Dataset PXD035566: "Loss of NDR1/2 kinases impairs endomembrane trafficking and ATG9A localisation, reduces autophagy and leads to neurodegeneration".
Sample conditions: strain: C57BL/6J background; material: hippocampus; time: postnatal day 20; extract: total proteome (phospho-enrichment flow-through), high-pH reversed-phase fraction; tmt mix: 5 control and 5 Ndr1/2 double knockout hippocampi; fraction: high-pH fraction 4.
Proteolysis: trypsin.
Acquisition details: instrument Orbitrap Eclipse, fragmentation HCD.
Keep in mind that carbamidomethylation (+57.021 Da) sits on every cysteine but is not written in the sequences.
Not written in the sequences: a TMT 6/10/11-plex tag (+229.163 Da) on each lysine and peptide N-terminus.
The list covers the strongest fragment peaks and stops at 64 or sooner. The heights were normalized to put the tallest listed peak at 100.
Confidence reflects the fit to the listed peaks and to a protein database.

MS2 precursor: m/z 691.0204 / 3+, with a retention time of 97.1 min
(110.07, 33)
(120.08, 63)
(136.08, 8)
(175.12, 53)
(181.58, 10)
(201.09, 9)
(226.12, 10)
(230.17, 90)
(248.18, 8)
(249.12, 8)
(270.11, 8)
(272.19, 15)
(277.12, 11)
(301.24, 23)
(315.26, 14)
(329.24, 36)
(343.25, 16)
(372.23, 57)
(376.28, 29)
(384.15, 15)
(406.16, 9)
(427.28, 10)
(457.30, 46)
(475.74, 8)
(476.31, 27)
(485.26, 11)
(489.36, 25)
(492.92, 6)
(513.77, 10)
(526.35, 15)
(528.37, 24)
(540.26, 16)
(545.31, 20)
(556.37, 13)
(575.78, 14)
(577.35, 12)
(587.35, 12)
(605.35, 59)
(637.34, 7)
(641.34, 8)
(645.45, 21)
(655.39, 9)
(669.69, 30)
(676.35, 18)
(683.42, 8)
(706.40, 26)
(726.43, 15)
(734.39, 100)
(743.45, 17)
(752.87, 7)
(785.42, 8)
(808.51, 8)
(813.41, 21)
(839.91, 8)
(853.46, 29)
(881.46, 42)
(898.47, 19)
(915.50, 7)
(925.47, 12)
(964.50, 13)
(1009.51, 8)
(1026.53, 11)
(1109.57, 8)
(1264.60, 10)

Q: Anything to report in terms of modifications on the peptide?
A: Yes, the peptide is modified: oxidation on M6.

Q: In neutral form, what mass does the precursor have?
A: 2070.039 Da = 3 × (m/z − 1.00728).

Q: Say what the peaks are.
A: 175.12 = y1 +R; 272.19 = y4²⁺ +VLR; 743.45 = y6 +AE; 372.23 = y6²⁺; 915.50 = y8 +GD; 329.24 = b1 +V; 476.31 = b2 +F; 605.35 = b3 +E; 734.39 = b4 +E; 881.46 = b5 +F; 427.28 = y3-NH3; 526.35 = y4-NH3; 655.39 = y5-NH3; 726.43 = y6-NH3; 898.47 = y8-NH3; 1026.53 = y9-NH3; 513.77 = y9-NH3²⁺; 964.50 = b6-CH4SO; 1264.60 = b9-CH4SO; 301.24 = a1; 577.35 = a3; 706.40 = a4; 853.46 = a5; 669.69 = parent-CH4SO³⁺; 201.09 = int. AE; 249.12 = int. FE-CO; 277.12 = int. FE; 406.16 = int. FEE; 120.08 = imm F; 230.17 = whole tag

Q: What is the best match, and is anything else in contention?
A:
- VFEEFM[Oxidation]QGDAEVLRR [99%]

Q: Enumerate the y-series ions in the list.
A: y1, y4, y6 and y8.